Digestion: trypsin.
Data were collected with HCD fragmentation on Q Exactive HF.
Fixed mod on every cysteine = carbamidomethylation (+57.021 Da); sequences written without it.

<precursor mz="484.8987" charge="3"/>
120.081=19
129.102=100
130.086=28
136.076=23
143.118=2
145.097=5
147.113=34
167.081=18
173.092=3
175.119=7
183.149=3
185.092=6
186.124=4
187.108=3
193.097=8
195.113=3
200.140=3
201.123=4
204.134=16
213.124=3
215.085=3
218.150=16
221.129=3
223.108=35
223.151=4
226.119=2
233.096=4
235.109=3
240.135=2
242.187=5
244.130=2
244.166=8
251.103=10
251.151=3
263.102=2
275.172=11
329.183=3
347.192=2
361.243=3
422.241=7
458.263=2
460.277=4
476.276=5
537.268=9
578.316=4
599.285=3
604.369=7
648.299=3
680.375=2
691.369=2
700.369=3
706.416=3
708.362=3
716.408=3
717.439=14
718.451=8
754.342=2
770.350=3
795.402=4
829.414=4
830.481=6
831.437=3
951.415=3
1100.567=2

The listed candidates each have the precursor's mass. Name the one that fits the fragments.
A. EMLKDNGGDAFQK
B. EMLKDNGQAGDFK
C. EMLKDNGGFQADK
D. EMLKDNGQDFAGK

Answer: D

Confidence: confident
Assignments: {"129.102": "y1-H2O", "147.113": "y1", "130.086": "y1-NH3", "120.081": "imm F", "204.134": "y2", "275.172": "y3", "537.268": "y5", "422.241": "y4", "186.124": "y2-H2O", "233.096": "a2", "187.108": "y2-NH3", "648.299": "y6-NH3", "599.285": "b5-H2O", "951.415": "y9", "770.350": "b7-H2O"}